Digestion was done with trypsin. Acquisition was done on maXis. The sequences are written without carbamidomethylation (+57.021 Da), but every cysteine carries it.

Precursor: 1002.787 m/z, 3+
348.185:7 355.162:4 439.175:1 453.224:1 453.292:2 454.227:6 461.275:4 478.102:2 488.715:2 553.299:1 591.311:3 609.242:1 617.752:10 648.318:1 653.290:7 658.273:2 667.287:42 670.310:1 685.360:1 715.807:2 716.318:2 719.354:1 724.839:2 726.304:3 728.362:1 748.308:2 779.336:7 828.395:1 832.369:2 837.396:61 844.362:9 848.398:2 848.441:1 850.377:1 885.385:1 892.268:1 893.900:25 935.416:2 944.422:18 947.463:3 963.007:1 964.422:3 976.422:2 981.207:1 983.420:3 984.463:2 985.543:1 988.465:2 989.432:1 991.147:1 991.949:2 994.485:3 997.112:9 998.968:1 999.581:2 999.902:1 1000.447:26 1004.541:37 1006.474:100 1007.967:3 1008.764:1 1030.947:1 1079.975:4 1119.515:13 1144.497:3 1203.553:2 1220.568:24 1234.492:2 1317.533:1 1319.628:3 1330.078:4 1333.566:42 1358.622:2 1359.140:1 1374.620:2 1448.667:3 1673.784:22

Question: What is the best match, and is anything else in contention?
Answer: {"HTEENHEVEEVPQEVTN[+0.9840]GVEEELSNK": "fairly high"}

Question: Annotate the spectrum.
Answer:
y3: 348.185
int PQE: 355.162
b7^2: 439.175
int EVPQ: 454.227
y4: 461.275
b8^2: 488.715
b10-NH3^2: 609.242
b10^2: 617.752
b11-H2O^2: 658.273
b11^2: 667.287
b12^2: 715.807
y13-NH3^2: 716.318
y6: 719.354
y13^2: 724.839
b6: 748.308
y15-H2O^2: 828.395
y15^2: 837.396
b14^2: 844.362
y7: 848.398
b15-NH3^2: 885.385
b15^2: 893.900
b16-H2O^2: 935.416
b16^2: 944.422
y8: 947.463
b8: 976.422
parent-NH3^3: 997.112
b19^2: 1079.975
y10: 1119.515
b20^2: 1144.497
y11-NH3: 1203.553
y11: 1220.568
b10: 1234.492
y12: 1319.628
b23^2: 1330.078
b11: 1333.566
y13: 1448.667
y15: 1673.784